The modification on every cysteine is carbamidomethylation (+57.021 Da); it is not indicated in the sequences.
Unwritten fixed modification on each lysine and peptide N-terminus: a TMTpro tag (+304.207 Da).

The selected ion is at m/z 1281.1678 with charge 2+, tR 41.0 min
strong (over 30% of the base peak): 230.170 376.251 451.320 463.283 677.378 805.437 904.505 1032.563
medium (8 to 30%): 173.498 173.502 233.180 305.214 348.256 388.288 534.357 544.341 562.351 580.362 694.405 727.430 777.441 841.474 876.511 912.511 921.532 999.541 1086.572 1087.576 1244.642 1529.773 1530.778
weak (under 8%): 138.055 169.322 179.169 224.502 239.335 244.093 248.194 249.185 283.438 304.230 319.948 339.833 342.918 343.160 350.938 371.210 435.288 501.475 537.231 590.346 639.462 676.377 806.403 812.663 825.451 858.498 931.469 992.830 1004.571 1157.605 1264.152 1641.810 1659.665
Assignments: 244.093 -> DQ internal | 305.214 -> whole tag | 343.160 -> VDQ internal | 348.256 -> a1 | 376.251 -> b1 | 435.288 -> a2 | 451.320 -> y1 | 463.283 -> b2 | 534.357 -> a3 | 544.341 -> b3-H2O | 562.351 -> b3 | 580.362 -> y2 | 677.378 -> b4 | 727.430 -> y3 | 777.441 -> a5 | 805.437 -> b5 | 841.474 -> y4 | 876.511 -> a6 | 904.505 -> b6 | 912.511 -> y5 | 999.541 -> y6 | 1004.571 -> a7 | 1032.563 -> b7 | 1086.572 -> y7 | 1087.576 -> y7 M+1 | 1157.605 -> y8 | 1244.642 -> y9 | 1529.773 -> y12 | 1530.778 -> y12 M+1
Possible peptides:
1. ASVDQVQPSTSASSANFEK (99%)
Chemical formula: C97[13C]14H179N25[15N]4O39
Precursor mass error: -2.2 ppm
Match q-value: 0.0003
Protein match: Zinc finger protein 830 (Znf830, Q3MHS2)
Position in protein: 118-136
Observed mass: 2560.321 Da

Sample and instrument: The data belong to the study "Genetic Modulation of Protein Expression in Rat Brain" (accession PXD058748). This sample is of Rattus norvegicus origin. Proteolytic enzyme: trypsin. Acquired on Orbitrap Fusion with HCD.